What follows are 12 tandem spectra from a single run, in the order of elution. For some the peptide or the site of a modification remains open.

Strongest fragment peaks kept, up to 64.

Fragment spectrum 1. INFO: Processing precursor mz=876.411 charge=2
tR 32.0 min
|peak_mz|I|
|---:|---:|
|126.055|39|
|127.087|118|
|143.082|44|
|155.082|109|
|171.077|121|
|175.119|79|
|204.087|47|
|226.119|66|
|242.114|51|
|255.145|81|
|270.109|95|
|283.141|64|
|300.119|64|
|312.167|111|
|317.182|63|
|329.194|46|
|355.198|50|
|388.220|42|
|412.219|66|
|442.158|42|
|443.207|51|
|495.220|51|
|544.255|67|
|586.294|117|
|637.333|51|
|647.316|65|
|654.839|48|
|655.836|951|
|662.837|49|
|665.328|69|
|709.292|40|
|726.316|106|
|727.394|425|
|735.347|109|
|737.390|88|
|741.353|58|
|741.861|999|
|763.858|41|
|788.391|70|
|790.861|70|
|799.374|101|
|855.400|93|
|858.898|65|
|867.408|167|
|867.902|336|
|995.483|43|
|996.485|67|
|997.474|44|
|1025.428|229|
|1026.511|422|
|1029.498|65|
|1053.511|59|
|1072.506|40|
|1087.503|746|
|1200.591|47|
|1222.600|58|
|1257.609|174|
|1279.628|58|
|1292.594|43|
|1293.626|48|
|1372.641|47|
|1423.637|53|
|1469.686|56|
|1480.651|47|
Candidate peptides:
#1 GPN[+0.9840]GDAGRP[+15.9949]GEPGLMGPR (90%)
Theoretical neutral mass: 1750.8057 Da | Source protein: Collagen alpha-2(I) chain (COL1A2, P08123) | Precursor neutral mass: 1750.807 Da
Matched peaks: 127.087: a_2, 143.082: P[+15.9949]G-CO internal, 155.082: b_2, 171.077: P[+15.9949]G internal, 175.119: y_1, 242.114: a_3, 255.145: y_2-NH3, 270.109: b_3, 300.119: P[+15.9949]GE internal, 312.167: y_3-NH3, 329.194: y_3, 442.158: b_5, 443.207: y_4-NH3, 655.836: y_13^2+, 709.292: b_8-NH3, 726.316: b_8, 727.394: y_7, 741.861: y_15^2+, 790.861: y_16-NH3^2+, 799.374: y_16^2+, 867.408: p-H2O^2+, 867.902: p-NH3^2+, 1025.428: b_11, 1026.511: y_10, 1222.600: y_12-NH3, 1292.594: b_14, 1423.637: b_15, 1480.651: b_16

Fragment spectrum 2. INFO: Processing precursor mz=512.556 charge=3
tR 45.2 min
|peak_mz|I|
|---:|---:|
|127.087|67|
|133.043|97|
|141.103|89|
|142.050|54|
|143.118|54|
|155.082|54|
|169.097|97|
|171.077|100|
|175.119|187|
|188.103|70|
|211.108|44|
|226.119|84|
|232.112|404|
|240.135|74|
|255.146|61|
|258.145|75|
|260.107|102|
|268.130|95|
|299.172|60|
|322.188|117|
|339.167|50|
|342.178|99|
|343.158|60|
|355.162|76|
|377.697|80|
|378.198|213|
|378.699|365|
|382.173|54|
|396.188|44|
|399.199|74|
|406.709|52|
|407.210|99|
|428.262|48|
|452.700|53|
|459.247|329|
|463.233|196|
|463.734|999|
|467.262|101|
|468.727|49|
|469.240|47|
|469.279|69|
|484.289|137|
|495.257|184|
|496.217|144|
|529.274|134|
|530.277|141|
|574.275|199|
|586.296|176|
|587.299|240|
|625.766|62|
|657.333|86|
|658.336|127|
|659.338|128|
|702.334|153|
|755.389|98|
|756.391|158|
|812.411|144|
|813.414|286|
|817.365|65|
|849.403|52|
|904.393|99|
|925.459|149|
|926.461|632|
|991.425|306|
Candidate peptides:
#1 N[+0.9840]GIC[+57.0215]VSSDQN[+0.9840]HFR (95%)
Theoretical neutral mass: 1534.6471 Da | Source protein: Dickkopf-related protein 1 (DKK1, O94907) | Precursor neutral mass: 1534.646 Da
Matched peaks: 133.043: immonium C(cam), 175.119: y_1, 258.145: a_3, 268.130: b_3-H2O, 322.188: y_2, 343.158: y_5-NH3^2+, 452.700: y_7^2+, 459.247: y_3, 496.217: y_8^2+, 574.275: y_4, 625.766: y_10^2+, 702.334: y_5, 817.365: y_6, 904.393: y_7, 991.425: y_8

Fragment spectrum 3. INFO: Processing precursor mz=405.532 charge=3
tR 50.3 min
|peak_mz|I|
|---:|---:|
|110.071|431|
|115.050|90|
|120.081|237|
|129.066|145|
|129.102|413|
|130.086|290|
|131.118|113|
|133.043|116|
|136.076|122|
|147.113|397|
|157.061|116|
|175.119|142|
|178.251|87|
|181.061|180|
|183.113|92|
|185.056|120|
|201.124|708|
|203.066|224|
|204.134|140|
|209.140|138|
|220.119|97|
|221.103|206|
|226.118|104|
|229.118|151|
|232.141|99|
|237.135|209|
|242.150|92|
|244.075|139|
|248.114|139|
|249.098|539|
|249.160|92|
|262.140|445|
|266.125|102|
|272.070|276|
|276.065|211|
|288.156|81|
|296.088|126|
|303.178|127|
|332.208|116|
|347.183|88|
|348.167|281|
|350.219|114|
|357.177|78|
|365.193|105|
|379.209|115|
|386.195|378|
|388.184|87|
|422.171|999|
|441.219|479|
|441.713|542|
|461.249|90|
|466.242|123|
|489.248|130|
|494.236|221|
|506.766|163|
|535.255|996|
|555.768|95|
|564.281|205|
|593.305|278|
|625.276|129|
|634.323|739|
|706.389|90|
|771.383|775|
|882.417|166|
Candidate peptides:
#1 SDLQHVIC[+57.0215]DK (99%)
Theoretical neutral mass: 1213.5761 Da | Source protein: Chondroadherin (CHAD, O15335) | Precursor neutral mass: 1213.574 Da
Matched peaks: 110.071: immonium H, 129.102: y_1-H2O, 130.086: y_1-NH3, 133.043: immonium C(cam), 147.113: y_1, 185.056: b_2-H2O, 201.124: DL-CO internal, 203.066: b_2, 209.140: HV-CO internal, 229.118: DL internal, 237.135: HV internal, 242.150: LQ internal, 262.140: y_2, 266.125: QH internal, 276.065: C[+57.0215]D internal, 288.156: a_3, 350.219: HVI internal, 357.177: DLQ internal, 365.193: QHV internal, 379.209: LQH internal, 386.195: y_6^2+, 422.171: y_3, 441.219: y_7-H2O^2+, 441.713: y_7-NH3^2+, 494.236: DLQH internal, 506.766: y_8^2+, 535.255: y_4, 555.768: y_9-NH3^2+, 564.281: y_9^2+, 634.323: y_5, 771.383: y_6, 882.417: y_7-NH3

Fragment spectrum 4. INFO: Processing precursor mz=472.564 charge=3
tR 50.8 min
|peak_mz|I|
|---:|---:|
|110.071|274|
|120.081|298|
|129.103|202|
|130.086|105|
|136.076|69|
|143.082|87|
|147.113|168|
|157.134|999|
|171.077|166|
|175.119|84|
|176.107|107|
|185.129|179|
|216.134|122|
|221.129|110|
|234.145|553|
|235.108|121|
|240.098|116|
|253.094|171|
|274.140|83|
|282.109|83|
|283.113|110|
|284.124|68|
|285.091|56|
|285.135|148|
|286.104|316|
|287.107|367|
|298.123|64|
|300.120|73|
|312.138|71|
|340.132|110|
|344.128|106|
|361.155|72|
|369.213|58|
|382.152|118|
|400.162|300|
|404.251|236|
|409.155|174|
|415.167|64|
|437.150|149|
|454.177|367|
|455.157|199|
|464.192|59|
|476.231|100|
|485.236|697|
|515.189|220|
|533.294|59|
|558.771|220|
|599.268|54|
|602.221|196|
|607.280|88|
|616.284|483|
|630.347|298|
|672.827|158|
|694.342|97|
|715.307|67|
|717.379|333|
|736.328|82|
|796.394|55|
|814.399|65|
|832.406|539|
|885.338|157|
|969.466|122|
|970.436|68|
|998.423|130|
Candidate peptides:
#1 ALDFHN[+0.9840]SPEGISK (99%)
Theoretical neutral mass: 1414.6729 Da | Source protein: Collagen alpha-1(XI) chain (COL11A1, P12107) | Precursor neutral mass: 1414.670 Da
Matched peaks: 110.071: immonium H, 120.081: immonium F, 129.103: y_1-H2O, 130.086: y_1-NH3, 147.113: y_1, 157.134: a_2, 185.129: b_2, 216.134: y_2-H2O, 234.145: y_2, 253.094: HN[+0.9840] internal, 282.109: N[+0.9840]SP-H2O internal, 284.124: PEG internal, 285.135: FH internal, 300.120: N[+0.9840]SP internal, 400.162: DFH internal, 404.251: y_4, 476.231: y_9-H2O^2+, 485.236: y_9^2+, 515.189: DFHN[+0.9840] internal, 533.294: y_5, 558.771: y_10^2+, 607.280: y_11-H2O^2+, 616.284: y_11^2+, 630.347: y_6, 672.827: y_12^2+, 717.379: y_7, 814.399: y_8-H2O, 832.406: y_8, 969.466: y_9

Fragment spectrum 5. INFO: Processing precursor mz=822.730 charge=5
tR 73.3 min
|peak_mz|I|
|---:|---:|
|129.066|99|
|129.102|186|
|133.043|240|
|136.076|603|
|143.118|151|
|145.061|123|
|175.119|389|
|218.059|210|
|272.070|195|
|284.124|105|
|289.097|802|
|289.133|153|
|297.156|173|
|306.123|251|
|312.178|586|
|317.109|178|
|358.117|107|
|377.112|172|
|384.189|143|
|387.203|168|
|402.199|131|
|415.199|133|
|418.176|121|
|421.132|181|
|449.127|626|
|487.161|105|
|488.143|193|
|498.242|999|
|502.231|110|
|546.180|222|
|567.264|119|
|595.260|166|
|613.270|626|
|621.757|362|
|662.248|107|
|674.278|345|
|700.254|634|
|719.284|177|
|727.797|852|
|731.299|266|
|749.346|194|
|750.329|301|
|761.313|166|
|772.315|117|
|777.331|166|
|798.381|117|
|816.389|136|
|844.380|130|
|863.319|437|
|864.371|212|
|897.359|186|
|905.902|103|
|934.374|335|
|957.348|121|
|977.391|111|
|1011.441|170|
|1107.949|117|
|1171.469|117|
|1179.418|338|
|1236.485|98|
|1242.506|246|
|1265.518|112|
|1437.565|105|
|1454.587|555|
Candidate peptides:
#1 C[+57.0215]GAC[+57.0215]PPGYSGN[+0.9840]GIQC[+57.0215]TDVDEC[+57.0215]KEVPDAC[+57.0215]FNHN[+0.9840]GEHR (90%)
Theoretical neutral mass: 4108.6139 Da | Source protein: Thrombospondin-1 (THBS1, P07996) | Precursor neutral mass: 4108.614 Da
Matched peaks: 129.066: GA internal, 133.043: a_1, 136.076: immonium Y, 145.061: SG internal, 175.119: y_1, 218.059: b_2, 284.124: PDA internal, 289.097: b_3, 289.133: C[+57.0215]K internal, 312.178: y_2, 317.109: SGN[+0.9840]G internal, 377.112: C[+57.0215]TD internal, 415.199: PPGY internal, 418.176: EC[+57.0215]K internal, 421.132: a_4, 449.127: b_4, 498.242: y_4, 502.231: PPGYS internal, 546.180: b_5, 595.260: y_5-H2O, 613.270: y_5, 621.757: y_10^2+, 700.254: b_7, 719.284: y_12-NH3^2+, 727.797: y_12^2+, 750.329: y_6, 777.331: y_13^2+, 863.319: b_8, 864.371: y_7, 897.359: y_22^3+, 905.902: y_15^2+, 1011.441: y_8, 1107.949: y_18^2+, 1171.469: y_9, 1179.418: b_12, 1242.506: y_10, 1265.518: y_21^2+, 1437.565: y_12-NH3, 1454.587: y_12

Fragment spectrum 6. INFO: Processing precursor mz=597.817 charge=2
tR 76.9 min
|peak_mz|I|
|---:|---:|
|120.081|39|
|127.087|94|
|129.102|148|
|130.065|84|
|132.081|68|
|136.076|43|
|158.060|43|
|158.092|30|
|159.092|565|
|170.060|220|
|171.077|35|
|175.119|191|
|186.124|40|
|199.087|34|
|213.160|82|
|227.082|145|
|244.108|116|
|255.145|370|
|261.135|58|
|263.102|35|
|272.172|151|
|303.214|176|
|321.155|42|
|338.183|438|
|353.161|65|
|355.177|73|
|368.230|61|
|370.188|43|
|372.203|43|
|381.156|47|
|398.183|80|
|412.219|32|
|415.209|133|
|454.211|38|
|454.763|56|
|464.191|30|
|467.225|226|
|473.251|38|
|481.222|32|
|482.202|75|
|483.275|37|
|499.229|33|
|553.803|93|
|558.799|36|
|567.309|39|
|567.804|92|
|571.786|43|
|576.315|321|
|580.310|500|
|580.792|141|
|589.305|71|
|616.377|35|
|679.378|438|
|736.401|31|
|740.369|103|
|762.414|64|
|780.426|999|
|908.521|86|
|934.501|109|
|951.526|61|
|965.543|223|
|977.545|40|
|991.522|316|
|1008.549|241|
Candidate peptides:
#1 WGK[+43.0058]TVIEYR (90%)
Theoretical neutral mass: 1193.6193 Da | Source protein: Collagen alpha-1(II) chain (COL2A1, P02458) | Precursor neutral mass: 1193.619 Da
Matched peaks: 136.076: immonium Y, 158.092: y_1-NH3, 159.092: immonium W, 175.119: y_1, 213.160: VI internal, 244.108: b_2, 321.155: y_2-NH3, 338.183: y_2, 398.183: b_3-NH3, 415.209: b_3, 467.225: y_3, 499.229: b_4-NH3, 580.310: y_4, 589.305: p-NH3^2+, 679.378: y_5, 762.414: y_6-H2O, 780.426: y_6, 934.501: y_7-NH3, 951.526: y_7, 991.522: y_8-NH3, 1008.549: y_8

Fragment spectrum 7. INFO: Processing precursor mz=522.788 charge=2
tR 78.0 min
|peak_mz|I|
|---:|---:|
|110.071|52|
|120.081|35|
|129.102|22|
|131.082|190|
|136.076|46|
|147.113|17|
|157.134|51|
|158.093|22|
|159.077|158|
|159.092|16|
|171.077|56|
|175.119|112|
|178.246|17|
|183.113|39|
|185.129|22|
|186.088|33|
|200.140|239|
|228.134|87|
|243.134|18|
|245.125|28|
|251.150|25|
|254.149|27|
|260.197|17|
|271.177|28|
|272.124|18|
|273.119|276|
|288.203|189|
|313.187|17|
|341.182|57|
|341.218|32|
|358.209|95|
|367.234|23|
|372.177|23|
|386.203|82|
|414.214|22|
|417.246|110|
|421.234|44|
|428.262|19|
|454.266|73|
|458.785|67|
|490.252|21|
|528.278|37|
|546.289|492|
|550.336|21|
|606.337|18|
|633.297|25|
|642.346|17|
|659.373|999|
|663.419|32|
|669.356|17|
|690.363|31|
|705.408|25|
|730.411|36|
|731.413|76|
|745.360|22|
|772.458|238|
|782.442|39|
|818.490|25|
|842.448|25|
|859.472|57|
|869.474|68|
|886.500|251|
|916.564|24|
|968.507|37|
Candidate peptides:
#1 SANIIEELR (99%)
Theoretical neutral mass: 1043.5611 Da | Source protein: Sushi repeat-containing protein SRPX2 (SRPX2, O60687) | Precursor neutral mass: 1043.561 Da
Matched peaks: 131.082: a_2, 158.093: y_1-NH3, 159.077: b_2, 175.119: y_1, 186.088: AN internal, 200.140: NI-CO internal, 228.134: NI internal, 243.134: IE internal, 245.125: a_3, 271.177: y_2-NH3, 273.119: b_3, 288.203: y_2, 341.218: NII internal, 358.209: a_4, 372.177: IEE internal, 386.203: b_4, 417.246: y_3, 528.278: y_4-H2O, 546.289: y_4, 642.346: y_5-NH3, 659.373: y_5, 772.458: y_6, 869.474: y_7-NH3, 886.500: y_7

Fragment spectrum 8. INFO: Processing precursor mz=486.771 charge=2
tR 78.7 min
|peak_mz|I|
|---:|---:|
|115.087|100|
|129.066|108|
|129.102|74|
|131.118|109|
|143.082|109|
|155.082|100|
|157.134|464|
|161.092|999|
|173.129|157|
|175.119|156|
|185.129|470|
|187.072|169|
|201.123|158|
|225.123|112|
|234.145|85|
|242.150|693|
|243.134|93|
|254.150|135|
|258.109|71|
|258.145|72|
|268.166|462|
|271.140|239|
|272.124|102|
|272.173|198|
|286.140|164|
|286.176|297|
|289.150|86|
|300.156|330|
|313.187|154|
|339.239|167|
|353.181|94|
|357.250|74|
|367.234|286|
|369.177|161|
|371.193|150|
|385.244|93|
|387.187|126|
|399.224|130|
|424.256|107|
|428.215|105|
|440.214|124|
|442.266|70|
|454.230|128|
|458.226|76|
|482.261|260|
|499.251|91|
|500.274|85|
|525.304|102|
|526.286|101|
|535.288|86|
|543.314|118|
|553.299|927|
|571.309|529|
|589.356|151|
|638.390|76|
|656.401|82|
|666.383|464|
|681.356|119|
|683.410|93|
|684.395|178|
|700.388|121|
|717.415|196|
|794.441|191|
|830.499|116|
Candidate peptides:
#1 LATVGELQAA (99%)
Theoretical neutral mass: 971.5288 Da | Source protein: Versican core protein (VCAN, P13611) | Precursor neutral mass: 971.527 Da
Matched peaks: 143.082: y_2-H2O, 157.134: a_2, 161.092: y_2, 173.129: TV-CO internal, 185.129: b_2, 187.072: GE internal, 201.123: TV internal, 225.123: EL-H2O internal, 242.150: LQ internal, 243.134: EL internal, 258.145: TVG internal, 268.166: b_3-H2O, 271.140: y_3-H2O, 272.124: y_3-NH3, 286.140: VGE internal, 286.176: b_3, 289.150: y_3, 300.156: GEL internal, 313.187: LQA internal, 353.181: ELQ-H2O internal, 357.250: a_4, 367.234: b_4-H2O, 371.193: ELQ internal, 385.244: b_4, 387.187: TVGE internal, 399.224: VGEL internal, 424.256: b_5-H2O, 428.215: GELQ internal, 442.266: b_5, 543.314: a_6, 553.299: b_6-H2O, 571.309: b_6, 656.401: a_7, 666.383: b_7-H2O, 684.395: b_7, 794.441: b_8-H2O

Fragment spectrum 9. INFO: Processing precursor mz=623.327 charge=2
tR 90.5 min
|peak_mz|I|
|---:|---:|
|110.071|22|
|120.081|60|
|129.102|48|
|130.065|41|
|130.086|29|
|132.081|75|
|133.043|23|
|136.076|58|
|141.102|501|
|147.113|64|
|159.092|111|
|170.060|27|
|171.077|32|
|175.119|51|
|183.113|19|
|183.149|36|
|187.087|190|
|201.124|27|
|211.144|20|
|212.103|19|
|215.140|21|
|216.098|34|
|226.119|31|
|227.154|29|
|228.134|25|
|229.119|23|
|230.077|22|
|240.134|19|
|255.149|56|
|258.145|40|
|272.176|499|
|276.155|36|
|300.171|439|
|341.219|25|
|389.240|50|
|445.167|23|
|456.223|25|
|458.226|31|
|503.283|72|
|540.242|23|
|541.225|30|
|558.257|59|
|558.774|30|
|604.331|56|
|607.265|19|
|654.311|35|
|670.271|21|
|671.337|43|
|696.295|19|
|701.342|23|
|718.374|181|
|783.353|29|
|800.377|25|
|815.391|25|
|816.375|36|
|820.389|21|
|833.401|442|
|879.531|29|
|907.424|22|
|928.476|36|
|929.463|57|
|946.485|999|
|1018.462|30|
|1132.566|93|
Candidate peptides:
#1 LWLDNTNLEK (99%)
Theoretical neutral mass: 1244.6401 Da | Source protein: Chondroadherin (CHAD, O15335) | Precursor neutral mass: 1244.639 Da
Matched peaks: 129.102: y_1-H2O, 130.086: y_1-NH3, 147.113: y_1, 159.092: immonium W, 201.124: LD-CO internal, 216.098: NT internal, 228.134: NL internal, 229.119: LD internal, 230.077: DN internal, 258.145: y_2-H2O, 272.176: a_2, 276.155: y_2, 300.171: b_2, 389.240: y_3, 445.167: DNTN internal, 458.226: TNLE internal, 503.283: y_4, 604.331: y_5, 701.342: y_6-NH3, 718.374: y_6, 815.391: y_7-H2O, 816.375: y_7-NH3, 833.401: y_7, 928.476: y_8-H2O, 929.463: y_8-NH3, 946.485: y_8, 1132.566: y_9

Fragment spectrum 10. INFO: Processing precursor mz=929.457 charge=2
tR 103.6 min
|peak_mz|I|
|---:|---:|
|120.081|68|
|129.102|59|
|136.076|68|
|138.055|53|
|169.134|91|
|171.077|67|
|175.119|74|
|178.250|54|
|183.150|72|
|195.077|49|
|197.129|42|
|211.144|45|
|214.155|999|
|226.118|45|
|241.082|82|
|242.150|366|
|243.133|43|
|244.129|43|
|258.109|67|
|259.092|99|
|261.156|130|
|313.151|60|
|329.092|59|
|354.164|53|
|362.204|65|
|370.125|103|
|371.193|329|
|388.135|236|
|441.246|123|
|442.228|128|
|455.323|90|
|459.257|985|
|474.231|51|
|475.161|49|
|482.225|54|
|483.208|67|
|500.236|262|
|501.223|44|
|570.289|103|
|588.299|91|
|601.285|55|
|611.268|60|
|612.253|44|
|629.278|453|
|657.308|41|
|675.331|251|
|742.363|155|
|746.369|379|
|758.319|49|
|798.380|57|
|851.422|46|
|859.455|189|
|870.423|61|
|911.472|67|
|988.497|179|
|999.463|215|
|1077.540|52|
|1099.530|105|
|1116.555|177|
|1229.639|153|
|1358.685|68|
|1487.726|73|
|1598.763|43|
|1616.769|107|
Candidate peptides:
#1 [+57.0215]-AIEEELQEIASEPTNK (55%)
Precursor neutral mass: 1856.899 Da
Matched peaks: 129.102: y_1-H2O, 214.155: a_2, 241.082: EE-H2O internal, 242.150: b_2, 243.133: IE internal, 244.129: y_2-NH3, 258.109: QE internal, 259.092: EE internal, 261.156: y_2, 313.151: PTN internal, 362.204: y_3, 370.125: EEE-H2O internal, 371.193: b_3, 388.135: EEE internal, 441.246: y_4-H2O, 442.228: y_4-NH3, 459.257: y_4, 482.225: b_4-H2O, 500.236: b_4, 501.223: IEEE internal, 570.289: y_5-H2O, 588.299: y_5, 601.285: a_5, 611.268: b_5-H2O, 629.278: b_5, 675.331: y_6, 742.363: b_6, 746.369: y_7, 859.455: y_8, 870.423: b_7, 988.497: y_9, 999.463: b_8, 1099.530: y_10-NH3, 1116.555: y_10, 1229.639: y_11, 1358.685: y_12, 1487.726: y_13, 1598.763: y_14-H2O, 1616.769: y_14

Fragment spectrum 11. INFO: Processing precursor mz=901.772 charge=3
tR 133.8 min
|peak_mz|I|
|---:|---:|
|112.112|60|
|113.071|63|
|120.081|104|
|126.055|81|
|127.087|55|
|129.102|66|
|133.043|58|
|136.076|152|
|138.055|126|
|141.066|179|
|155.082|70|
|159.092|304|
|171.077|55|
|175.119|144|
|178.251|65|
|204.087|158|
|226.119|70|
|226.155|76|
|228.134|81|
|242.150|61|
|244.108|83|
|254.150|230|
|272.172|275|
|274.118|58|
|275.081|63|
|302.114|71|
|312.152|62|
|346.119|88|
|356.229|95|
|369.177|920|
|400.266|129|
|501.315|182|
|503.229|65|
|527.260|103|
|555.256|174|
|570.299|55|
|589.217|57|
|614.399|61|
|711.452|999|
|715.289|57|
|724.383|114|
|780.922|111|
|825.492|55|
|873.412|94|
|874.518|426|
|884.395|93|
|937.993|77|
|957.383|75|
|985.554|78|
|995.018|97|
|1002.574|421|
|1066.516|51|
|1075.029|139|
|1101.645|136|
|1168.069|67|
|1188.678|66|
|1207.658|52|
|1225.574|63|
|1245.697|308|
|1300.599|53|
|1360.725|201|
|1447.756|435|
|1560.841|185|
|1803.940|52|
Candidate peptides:
#1 [+26.0157]-GGLDWC[+57.0215]NAGWLSDGSVQYPITKPR (90%)
Theoretical neutral mass: 2702.2911 Da | Source protein: Hyaluronan and proteoglycan link protein 1 (HAPLN1, P10915) | Precursor neutral mass: 2702.294 Da
Matched peaks: 113.071: a_2, 133.043: immonium C(cam), 136.076: immonium Y, 141.066: b_2, 159.092: immonium W, 175.119: y_1, 226.155: a_3, 228.134: VQ internal, 244.108: GW internal, 254.150: b_3, 272.172: y_2, 274.118: DW-CO internal, 275.081: C[+57.0215]N internal, 302.114: DW internal, 346.119: C[+57.0215]NA internal, 356.229: y_6^2+, 369.177: b_4, 400.266: y_3, 501.315: y_4, 527.260: a_5, 555.256: b_5, 614.399: y_5, 711.452: y_6, 715.289: b_6, 724.383: y_13^2+, 780.922: y_14^2+, 874.518: y_7, 937.993: y_17^2+, 957.383: b_9, 985.554: y_8-NH3, 995.018: y_18^2+, 1002.574: y_8, 1066.516: y_19-NH3^2+, 1075.029: y_19^2+, 1101.645: y_9, 1168.069: y_20^2+, 1188.678: y_10, 1225.574: y_21^2+, 1245.697: y_11, 1360.725: y_12, 1447.756: y_13, 1560.841: y_14, 1803.940: y_16

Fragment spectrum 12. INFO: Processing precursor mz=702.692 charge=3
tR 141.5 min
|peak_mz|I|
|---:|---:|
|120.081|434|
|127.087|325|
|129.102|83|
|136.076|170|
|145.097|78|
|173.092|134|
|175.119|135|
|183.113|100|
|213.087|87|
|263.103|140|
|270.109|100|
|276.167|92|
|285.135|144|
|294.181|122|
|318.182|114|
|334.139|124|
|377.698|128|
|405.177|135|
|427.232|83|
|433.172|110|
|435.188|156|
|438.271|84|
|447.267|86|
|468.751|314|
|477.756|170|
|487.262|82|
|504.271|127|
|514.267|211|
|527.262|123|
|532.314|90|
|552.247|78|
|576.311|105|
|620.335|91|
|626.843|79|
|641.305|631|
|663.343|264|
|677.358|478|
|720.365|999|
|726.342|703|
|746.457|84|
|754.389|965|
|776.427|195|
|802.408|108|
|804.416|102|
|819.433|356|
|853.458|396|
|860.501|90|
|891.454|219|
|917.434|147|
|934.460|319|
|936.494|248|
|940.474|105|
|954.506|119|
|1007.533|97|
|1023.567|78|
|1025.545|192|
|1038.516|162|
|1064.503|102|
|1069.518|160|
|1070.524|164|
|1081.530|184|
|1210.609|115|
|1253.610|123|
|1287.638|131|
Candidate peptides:
#1 HFLENLVTAFDVGSEK[+43.0058]TR (90%)
Theoretical neutral mass: 2105.0542 Da | Source protein: Collagen alpha-1(XIV) chain (COL14A1, Q05707) | Precursor neutral mass: 2105.054 Da
Matched peaks: 120.081: immonium F, 145.097: TA-CO internal, 173.092: TA internal, 175.119: y_1, 263.103: FD internal, 276.167: y_2, 285.135: b_2, 334.139: AFD internal, 377.698: b_6^2+, 427.232: b_7^2+, 435.188: TAFD internal, 447.267: y_3, 468.751: b_8-H2O^2+, 477.756: b_8^2+, 504.271: b_9-H2O^2+, 527.262: b_4, 576.311: y_4, 641.305: b_5, 663.343: y_5, 720.365: y_6, 754.389: b_6, 802.408: y_7-NH3, 819.433: y_7, 853.458: b_7, 917.434: y_8-NH3, 934.460: y_8, 936.494: b_8-H2O, 954.506: b_8, 1007.533: b_9-H2O, 1025.545: b_9, 1064.503: y_9-NH3, 1081.530: y_9, 1253.610: y_11, 1287.638: b_11

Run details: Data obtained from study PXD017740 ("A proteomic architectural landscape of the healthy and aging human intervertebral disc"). The specimen is from Homo sapiens. Sample details: material: intervertebral disc; extract: 4M guanidine hydrochloride extract, tryptic peptides; fraction: high pH reversed-phase fraction 2. The sample was digested using trypsin. MS instrument: Orbitrap Fusion Lumos | fragmentation: HCD.